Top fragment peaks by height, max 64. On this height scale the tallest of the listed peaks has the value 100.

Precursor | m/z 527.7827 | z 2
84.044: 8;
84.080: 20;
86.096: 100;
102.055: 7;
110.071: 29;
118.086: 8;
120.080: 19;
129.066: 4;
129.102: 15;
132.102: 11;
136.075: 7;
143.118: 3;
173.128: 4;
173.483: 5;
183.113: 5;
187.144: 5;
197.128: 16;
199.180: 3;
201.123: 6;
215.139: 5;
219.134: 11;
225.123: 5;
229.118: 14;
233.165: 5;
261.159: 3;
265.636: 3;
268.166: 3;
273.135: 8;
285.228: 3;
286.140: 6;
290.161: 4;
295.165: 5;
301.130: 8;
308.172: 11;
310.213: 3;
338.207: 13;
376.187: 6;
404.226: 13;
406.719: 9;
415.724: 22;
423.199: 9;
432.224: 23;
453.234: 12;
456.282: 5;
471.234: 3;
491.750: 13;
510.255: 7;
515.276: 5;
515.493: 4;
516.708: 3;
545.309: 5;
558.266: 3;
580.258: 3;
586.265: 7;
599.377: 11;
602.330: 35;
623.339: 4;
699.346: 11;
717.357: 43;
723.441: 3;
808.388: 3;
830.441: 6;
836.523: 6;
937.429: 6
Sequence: (pyro)-QILDGIHYL - very high
Modified residues: cyclisation to pyroglutamate on the N-terminus; Elemental formula: C50H75N11O14; Calculated monoisotopic mass: 1053.5495 Da; Mass error: +1.3 ppm; Intensity explained: 66%; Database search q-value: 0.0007; Neutral mass: 1053.551 Da
Fragment ions: 84.044 (a1), 86.096 (imm. L/I), 110.071 (imm. H), 132.102 (y1), 136.075 (imm. Y), 197.128 (a2), 201.123 (int LD-CO), 225.123 (b2), 229.118 (int LD), 273.135 (int HY-CO), 286.140 (int LDG), 295.165 (y2), 301.130 (int HY), 308.172 (int GIH), 310.213 (a3), 338.207 (b3), 406.719 (y7-H2O++), 415.724 (y7++), 423.199 (int DGIH), 432.224 (y3), 453.234 (b4), 471.234 (int GIHY), 510.255 (b5), 545.309 (y4), 602.330 (y5), 623.339 (b6), 699.346 (y6-H2O), 717.357 (y6), 830.441 (y7)
Further peaks fit a co-eluting peptide: FLDVFGEEV/2 at m/z 527.76, with 118.086 (y1), 261.159 (b2), 376.187 (b3), 580.258 (y5), 808.388 (b7), 937.429 (b8)

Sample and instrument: Organism(s): Homo sapiens. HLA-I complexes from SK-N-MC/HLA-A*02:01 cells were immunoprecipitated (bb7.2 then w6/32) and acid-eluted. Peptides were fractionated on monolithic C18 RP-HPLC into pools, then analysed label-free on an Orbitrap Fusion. Sample preparation did not include digestion with a protease. MS/MS on Orbitrap Fusion, fragmentation by HCD.